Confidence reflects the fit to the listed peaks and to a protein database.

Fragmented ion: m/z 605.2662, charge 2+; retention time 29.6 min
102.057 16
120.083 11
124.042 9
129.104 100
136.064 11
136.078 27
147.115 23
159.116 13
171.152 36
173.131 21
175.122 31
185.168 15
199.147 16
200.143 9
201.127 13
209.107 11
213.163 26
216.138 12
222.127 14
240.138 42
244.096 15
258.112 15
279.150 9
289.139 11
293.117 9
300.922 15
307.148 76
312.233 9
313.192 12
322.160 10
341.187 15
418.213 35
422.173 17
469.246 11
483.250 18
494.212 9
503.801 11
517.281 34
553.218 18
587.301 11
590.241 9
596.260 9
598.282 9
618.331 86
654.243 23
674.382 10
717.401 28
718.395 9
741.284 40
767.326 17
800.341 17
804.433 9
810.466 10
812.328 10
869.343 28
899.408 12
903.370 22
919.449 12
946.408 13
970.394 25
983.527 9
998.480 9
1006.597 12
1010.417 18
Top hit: [Glu->pyro-Glu]-EKTGAGMMDC[Carbamidomethyl]K [65%]
Precursor neutral mass: 1208.518 Da
Interpreted peaks:
y1	147.115
y2	307.148
y3	422.173
y4	553.218
y6	741.284
y7	812.328
y8	869.343
y9	970.394
b2	240.138
b3	341.187
b5	469.246
y1-H2O	129.104
y2-H2O	289.139
b2-H2O	222.127
a3	313.192
prec-H2O^2	596.260
immonium E	102.057

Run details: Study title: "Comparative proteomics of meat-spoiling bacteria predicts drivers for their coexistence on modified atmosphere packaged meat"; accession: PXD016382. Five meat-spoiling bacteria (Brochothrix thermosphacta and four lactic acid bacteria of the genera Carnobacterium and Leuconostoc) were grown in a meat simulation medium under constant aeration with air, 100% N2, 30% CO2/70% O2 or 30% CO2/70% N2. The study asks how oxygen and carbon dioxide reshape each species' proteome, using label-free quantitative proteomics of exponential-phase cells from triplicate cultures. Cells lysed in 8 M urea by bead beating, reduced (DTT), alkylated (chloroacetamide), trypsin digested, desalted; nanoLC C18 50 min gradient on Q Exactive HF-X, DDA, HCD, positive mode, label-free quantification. Conditions of this sample: material: bacterial cells; medium: meat simulation medium; time: exponential growth phase. Digestion enzyme: trypsin. Instrument = Q Exactive HF-X; fragmentation = HCD.